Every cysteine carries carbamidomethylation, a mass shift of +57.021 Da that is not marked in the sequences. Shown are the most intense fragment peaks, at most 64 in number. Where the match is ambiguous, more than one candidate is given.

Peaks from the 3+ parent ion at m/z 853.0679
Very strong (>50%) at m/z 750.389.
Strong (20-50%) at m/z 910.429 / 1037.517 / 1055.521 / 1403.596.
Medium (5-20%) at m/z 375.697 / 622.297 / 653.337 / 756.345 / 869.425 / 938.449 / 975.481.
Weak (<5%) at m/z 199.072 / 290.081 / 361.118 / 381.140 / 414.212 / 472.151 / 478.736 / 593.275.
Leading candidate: YLHNNNISVVGSSDFCPPGHNTK
Assignment confidence: fairly high, 90%
Modified residues: only the fixed ones; Elemental formula: C110H165N33O36S; Calculated mass: 2556.1816 Da; Precursor mass error: +0.1 ppm; Cleavages seen: 9 of 22; Stretches of unproven order: Y1-H3, G11-F15, P18-K23
Explained peaks:
y7^2	375.697
b3	414.212
b8^2	478.736
y6	653.337
y7	750.389
b6	756.345
b7	869.425
y8	910.429
b8-H2O	938.449
b9-H2O	1037.517
b9	1055.521
y13	1403.596

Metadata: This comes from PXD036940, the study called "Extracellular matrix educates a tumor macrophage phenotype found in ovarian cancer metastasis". Sample source (organism): Homo sapiens. The sample: clinical group: ovarian cancer metastasis; extract: ECM enrichment, urea solubilization, trypsin digest. enzyme=trypsin. Acquired on Q Exactive.